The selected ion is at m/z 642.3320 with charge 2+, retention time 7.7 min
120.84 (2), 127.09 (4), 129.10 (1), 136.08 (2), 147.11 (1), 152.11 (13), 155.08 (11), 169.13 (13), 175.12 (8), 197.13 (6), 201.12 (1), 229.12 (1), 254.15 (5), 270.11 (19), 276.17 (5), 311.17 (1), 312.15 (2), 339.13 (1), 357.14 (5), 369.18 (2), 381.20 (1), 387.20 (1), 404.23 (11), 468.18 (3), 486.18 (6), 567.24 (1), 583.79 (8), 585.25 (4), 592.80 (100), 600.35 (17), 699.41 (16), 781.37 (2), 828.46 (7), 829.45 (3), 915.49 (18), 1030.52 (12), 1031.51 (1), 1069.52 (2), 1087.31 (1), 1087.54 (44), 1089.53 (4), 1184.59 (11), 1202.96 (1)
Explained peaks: 175.12 y1, 276.17 y2, 404.23 y3, 600.35 y4, 699.41 y5, 828.46 y6, 915.49 y7, 1030.52 y8, 1087.54 y9, 1184.59 y10, 592.80 y10(2+), 197.13 b2, 254.15 b3, 369.18 b4, 585.25 b6, 387.20 y3-NH3, 583.79 y10-H2O(2+), 567.24 b6-H2O, 169.13 a2, 127.09 int. PG-CO, 155.08 int. PG, 201.12 int. EV-CO, 229.12 int. EV, 270.11 int. PGD, 357.14 int. PGDS, 486.18 int. PGDSE
Proposed peptide: VPGDSEVK(+68.03)QTR [0.99]
PTMs: crotonylation on K8
Calculated mass: 1282.6517 Da
Mass error: -1.8 ppm
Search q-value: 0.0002
Source protein: Protein translocase subunit SecD (secD, P0AG91)
Residues: 298-308
Species: Escherichia coli
Order not shown by the fragments: none

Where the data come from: Species sampled: Escherichia coli. The study asks whether lysine crotonylation occurs in Escherichia coli and how the crotonyltransferase YjgM affects polymyxin resistance through crotonylation of PmrA. Crotonylated peptides were enriched from whole-cell protein digests and analysed by LC-MS/MS. Only one wild-type run is deposited here. Sample details: material: whole-cell protein; genotype: wild type; extract: crotonyl-lysine peptide enrichment. Digestion: trypsin. Spectra from Q Exactive, fragmentation method HCD.